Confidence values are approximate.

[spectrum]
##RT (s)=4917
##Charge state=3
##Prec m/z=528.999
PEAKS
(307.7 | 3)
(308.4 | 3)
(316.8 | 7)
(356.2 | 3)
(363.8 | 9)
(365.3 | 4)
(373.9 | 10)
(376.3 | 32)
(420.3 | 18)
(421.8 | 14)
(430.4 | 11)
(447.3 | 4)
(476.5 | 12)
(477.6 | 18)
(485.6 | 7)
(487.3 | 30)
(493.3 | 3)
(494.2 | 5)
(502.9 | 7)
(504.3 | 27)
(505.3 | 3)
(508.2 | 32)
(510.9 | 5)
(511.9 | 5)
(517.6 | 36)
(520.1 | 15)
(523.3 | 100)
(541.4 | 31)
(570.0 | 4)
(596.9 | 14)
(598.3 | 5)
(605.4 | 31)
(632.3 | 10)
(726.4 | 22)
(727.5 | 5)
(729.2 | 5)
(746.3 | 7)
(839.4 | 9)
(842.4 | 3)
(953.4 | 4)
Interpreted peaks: 376.3: y1 +K(+229.16), 504.3: y2 +Q, 632.3: y3 +Q, 316.8: y3(2+), 746.3: y4 +N, 373.9: y4(2+), 430.4: y5(2+) +L, 494.2: y6(2+) +Q, 598.3: b4, 726.4: b5 +Q, 363.8: b5(2+), 839.4: b6 +L, 420.3: b6(2+), 953.4: b7 +N, 477.6: b7(2+), 541.4: b8(2+) +Q, 605.4: b9(2+) +Q, 487.3: y2-NH3, 523.3: precursor-H2O(3+), 505.3: y2 M+1, 727.5: b5 M+1
Leading candidate: (+229.16)-ALALQLNQQK(+229.16)
Reliability: confident
Mods: a TMT 6/10/11-plex tag on the N-terminus and a TMT 6/10/11-plex tag on K10; Chemical formula: C65[13C]8H127N17[15N]2O19; Share of listed intensity explained: 69%; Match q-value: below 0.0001; From protein: Dystonin (Dst, Q91ZU6); Residues the ladder does not order: A1-L4

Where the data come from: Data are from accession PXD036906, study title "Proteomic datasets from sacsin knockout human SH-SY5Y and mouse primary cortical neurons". Sample origin: Mus musculus. Protease for the digest: trypsin. Acquired with CID fragmentation. Fragments were measured at unit resolution, so match them within 0.5 m/z.